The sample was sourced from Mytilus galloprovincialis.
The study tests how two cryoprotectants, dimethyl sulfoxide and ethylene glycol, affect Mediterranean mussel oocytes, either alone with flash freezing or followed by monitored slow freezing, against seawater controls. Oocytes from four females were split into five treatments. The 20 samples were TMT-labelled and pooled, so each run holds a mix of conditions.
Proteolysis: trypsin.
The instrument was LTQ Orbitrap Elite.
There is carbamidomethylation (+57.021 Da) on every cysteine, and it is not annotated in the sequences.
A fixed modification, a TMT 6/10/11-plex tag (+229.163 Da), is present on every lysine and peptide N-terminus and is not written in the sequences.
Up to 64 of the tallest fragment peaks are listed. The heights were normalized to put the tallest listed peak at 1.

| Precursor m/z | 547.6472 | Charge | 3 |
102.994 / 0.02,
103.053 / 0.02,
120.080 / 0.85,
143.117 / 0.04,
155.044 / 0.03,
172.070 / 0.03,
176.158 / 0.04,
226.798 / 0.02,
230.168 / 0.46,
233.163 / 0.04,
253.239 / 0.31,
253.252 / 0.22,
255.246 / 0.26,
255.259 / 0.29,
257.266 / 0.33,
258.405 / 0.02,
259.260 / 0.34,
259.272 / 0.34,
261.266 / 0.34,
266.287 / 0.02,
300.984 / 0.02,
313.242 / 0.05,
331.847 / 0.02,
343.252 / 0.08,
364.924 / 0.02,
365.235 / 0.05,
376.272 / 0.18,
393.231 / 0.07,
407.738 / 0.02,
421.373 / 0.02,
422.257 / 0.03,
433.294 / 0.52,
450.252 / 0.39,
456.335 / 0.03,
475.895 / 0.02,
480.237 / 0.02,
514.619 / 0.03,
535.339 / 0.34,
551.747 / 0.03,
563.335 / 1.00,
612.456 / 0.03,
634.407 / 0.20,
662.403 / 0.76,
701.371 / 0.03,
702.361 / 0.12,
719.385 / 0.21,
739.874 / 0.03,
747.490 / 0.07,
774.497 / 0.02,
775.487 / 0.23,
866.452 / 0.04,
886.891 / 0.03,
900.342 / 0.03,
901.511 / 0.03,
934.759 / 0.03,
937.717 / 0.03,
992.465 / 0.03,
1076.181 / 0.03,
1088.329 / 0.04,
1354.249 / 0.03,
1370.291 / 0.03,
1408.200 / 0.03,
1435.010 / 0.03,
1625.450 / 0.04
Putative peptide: YGLVLFGNDGK (firm, 99%)
Modified residues: only the fixed ones
Explained intensity: 61%
Backbone bonds with an ion: 8 of 10
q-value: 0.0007
Species: Mytilus galloprovincialis
Precursor neutral mass: 1639.920 Da
Residues the ladder does not order: G7-D9
Explained peaks:
102.994 / 0.02 [unknown],
103.053 / 0.02 [unknown],
120.080 / 0.85 [immonium F],
143.117 / 0.04 [unknown],
155.044 / 0.03 [unknown],
172.070 / 0.03 [int GN],
176.158 / 0.04 [unknown],
226.798 / 0.02 [unknown],
230.168 / 0.46 [cleaved tag],
233.163 / 0.04 [unknown],
253.239 / 0.31 [unknown],
253.252 / 0.22 [unknown],
255.246 / 0.26 [unknown],
255.259 / 0.29 [unknown],
257.266 / 0.33 [unknown],
258.405 / 0.02 [unknown],
259.260 / 0.34 [unknown],
259.272 / 0.34 [unknown],
261.266 / 0.34 [unknown],
266.287 / 0.02 [unknown],
300.984 / 0.02 [unknown],
313.242 / 0.05 [unknown],
331.847 / 0.02 [unknown],
343.252 / 0.08 [unknown],
364.924 / 0.02 [unknown],
365.235 / 0.05 [a1],
376.272 / 0.18 [y1],
393.231 / 0.07 [b1],
407.738 / 0.02 [unknown],
421.373 / 0.02 [unknown],
422.257 / 0.03 [a2],
433.294 / 0.52 [y2],
450.252 / 0.39 [b2],
456.335 / 0.03 [unknown],
475.895 / 0.02 [unknown],
480.237 / 0.02 [unknown],
514.619 / 0.03 [unknown],
535.339 / 0.34 [a3],
551.747 / 0.03 [unknown],
563.335 / 1.00 [b3],
612.456 / 0.03 [unknown],
634.407 / 0.20 [a4],
662.403 / 0.76 [b4],
701.371 / 0.03 [y5-18],
702.361 / 0.12 [y5-17],
719.385 / 0.21 [y5],
739.874 / 0.03 [unknown],
747.490 / 0.07 [a5],
774.497 / 0.02 [unknown],
775.487 / 0.23 [b5],
866.452 / 0.04 [y6],
886.891 / 0.03 [unknown],
900.342 / 0.03 [unknown],
901.511 / 0.03 [unknown],
934.759 / 0.03 [unknown],
937.717 / 0.03 [unknown],
992.465 / 0.03 [unknown],
1076.181 / 0.03 [unknown],
1088.329 / 0.04 [unknown],
1354.249 / 0.03 [unknown],
1370.291 / 0.03 [unknown],
1408.200 / 0.03 [unknown],
1435.010 / 0.03 [unknown],
1625.450 / 0.04 [unknown]